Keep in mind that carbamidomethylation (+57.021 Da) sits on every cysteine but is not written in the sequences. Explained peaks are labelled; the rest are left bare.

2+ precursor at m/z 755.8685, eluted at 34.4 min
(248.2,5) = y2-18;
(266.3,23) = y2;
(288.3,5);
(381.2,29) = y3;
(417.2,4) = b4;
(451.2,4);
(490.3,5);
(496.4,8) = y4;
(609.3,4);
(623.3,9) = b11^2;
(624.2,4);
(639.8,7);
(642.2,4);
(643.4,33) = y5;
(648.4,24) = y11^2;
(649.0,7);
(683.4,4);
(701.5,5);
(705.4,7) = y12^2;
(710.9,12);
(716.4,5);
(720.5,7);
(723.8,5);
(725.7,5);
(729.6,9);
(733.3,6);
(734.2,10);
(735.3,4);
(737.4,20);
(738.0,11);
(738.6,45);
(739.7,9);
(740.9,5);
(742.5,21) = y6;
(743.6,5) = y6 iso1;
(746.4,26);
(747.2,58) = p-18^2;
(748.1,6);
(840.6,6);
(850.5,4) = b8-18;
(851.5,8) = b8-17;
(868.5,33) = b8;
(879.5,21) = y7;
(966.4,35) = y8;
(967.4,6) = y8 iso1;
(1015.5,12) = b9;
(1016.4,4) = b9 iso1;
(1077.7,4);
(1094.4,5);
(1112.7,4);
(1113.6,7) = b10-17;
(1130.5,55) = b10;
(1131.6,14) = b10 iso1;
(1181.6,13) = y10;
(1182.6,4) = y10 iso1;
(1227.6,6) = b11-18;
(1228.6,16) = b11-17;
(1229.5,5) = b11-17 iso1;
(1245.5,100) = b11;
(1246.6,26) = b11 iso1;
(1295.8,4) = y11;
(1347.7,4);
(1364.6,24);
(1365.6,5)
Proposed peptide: TNNSQSHVFDDLK(+6.02) [99%]
Precursor mass error: +4.6 ppm
Backbone bonds with an ion: 11 of 12
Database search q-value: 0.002
Protein: Endoplasmic oxidoreductin-1 (ERO1, Q03103)
Residues: 467-479
Organism: Saccharomyces cerevisiae
Order not fixed by the main ion series: L12-K13

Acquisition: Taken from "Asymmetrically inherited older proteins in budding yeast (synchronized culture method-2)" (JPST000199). The origin of the sample is Saccharomyces cerevisiae. The proteins had been digested by trypsin. Instrument used: LTQ Orbitrap. Fragment masses are of low resolution, good to about 0.5 m/z.